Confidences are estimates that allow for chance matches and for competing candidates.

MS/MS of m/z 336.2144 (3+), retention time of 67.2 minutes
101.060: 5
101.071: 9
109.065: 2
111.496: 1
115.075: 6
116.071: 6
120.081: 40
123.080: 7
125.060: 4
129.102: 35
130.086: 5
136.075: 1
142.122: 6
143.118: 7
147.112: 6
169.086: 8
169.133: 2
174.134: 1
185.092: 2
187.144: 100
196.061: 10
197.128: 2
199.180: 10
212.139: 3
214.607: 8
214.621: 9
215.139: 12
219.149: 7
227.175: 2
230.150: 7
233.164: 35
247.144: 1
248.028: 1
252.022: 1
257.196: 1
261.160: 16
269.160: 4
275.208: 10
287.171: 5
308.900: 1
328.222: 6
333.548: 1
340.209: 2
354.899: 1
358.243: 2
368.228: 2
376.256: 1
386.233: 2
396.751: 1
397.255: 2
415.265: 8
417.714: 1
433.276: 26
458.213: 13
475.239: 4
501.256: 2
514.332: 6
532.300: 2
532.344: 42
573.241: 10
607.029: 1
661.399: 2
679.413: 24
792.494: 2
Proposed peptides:
#1 TILFVGTKK (99%)
Formula: C48H83N11O12
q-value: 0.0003
Residues the ladder does not order: T1-I2
Assignments: 120.081 [immonium F] | 129.102 [y1-H2O] | 130.086 [y1-NH3] | 147.112 [y1] | 187.144 [a2] | 197.128 [b2-H2O] | 199.180 [internal-IL-CO] | 212.139 [internal-TK-H2O] | 215.139 [b2] | 219.149 [internal-FV-CO] | 227.175 [internal-IL] | 230.150 [internal-TK] | 233.164 [internal-LF-CO] | 247.144 [internal-FV] | 257.196 [y2-H2O] | 261.160 [internal-LF] | 269.160 [internal-GTK-H2O] | 275.208 [y2] | 287.171 [internal-GTK] | 328.222 [b3] | 340.209 [y6++] | 358.243 [y3-H2O] | 376.256 [y3] | 396.751 [y7++] | 415.265 [y4-H2O] | 433.276 [y4] | 514.332 [y5-H2O] | 532.344 [y5] | 661.399 [y6-H2O] | 679.413 [y6] | 792.494 [y7]

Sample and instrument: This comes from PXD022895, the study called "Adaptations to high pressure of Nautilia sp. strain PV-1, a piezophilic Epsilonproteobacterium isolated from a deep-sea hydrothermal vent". Taxon: Nautilia sp. PV-1. Enzyme: trypsin. Instrument used: Q Exactive HF.